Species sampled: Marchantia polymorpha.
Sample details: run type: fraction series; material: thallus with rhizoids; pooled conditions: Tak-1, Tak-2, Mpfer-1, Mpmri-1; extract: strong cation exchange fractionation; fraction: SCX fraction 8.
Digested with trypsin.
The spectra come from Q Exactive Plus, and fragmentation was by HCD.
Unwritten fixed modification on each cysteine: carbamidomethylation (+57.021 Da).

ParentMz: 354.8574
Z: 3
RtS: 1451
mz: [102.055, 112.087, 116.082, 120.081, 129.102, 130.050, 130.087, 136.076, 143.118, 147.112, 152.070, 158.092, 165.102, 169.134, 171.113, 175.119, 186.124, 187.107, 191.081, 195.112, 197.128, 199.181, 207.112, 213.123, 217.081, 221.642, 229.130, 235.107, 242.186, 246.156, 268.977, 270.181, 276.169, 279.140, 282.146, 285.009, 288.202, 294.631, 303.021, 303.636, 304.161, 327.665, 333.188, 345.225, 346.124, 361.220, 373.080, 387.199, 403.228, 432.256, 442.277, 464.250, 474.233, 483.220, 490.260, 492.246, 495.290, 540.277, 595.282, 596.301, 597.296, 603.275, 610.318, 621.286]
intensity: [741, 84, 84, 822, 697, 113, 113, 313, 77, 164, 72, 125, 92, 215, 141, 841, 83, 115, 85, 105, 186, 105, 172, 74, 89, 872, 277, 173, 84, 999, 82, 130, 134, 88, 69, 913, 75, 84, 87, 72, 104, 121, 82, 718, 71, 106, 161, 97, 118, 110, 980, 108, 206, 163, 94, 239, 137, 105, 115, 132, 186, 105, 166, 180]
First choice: KFSEEPVAR [99%]
Modifications: none
Calculated mass: 1061.5506 Da
Cleavages seen: 6 of 8
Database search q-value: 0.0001
Peak annotations: 246.156 is y2, 442.277 is y4, 221.642 is y4^2+, 175.119 is y1, 120.081 is imm. F, 102.055 is imm. E, 345.225 is y3, 229.130 is y2-NH3, 492.246 is b4, 169.134 is int. PV-CO, 474.233 is b4-H2O, 197.128 is int. PV, 621.286 is b5, 235.107 is int. FS, 207.112 is int. FS-CO, 171.113 is int. VA, 276.169 is b2, 158.092 is y1-NH3, 464.250 is a4, 603.275 is b5-H2O, 217.081 is int. SE, 112.087 is imm. R-NH3, 143.118 is int. VA-CO, 346.124 is int. SEE